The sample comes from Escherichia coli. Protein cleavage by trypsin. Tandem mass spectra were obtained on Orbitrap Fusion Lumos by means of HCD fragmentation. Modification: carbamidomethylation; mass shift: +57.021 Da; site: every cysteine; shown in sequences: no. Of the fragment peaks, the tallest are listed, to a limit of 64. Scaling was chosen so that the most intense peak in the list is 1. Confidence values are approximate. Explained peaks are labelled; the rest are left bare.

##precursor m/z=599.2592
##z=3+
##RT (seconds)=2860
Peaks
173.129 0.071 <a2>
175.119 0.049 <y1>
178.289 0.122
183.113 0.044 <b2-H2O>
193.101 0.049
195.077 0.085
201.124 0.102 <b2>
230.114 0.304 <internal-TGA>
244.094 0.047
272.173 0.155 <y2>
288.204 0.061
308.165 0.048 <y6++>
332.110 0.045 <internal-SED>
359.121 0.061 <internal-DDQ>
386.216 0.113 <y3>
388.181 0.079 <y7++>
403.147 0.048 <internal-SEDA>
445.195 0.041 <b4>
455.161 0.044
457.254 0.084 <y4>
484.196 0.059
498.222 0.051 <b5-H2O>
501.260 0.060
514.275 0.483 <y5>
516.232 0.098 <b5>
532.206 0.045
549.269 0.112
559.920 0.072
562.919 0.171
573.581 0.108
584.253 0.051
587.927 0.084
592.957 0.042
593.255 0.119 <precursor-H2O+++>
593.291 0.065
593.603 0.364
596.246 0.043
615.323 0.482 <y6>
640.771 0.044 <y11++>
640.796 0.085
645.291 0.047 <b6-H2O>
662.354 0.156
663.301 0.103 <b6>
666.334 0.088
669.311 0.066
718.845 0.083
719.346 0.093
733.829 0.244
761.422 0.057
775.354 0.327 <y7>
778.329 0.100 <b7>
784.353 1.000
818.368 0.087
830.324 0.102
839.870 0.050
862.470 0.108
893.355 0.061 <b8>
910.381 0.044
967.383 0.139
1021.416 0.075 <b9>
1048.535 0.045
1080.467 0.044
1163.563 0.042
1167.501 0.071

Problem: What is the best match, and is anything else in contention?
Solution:
- LSEDAFDDQCTGANPR: 99%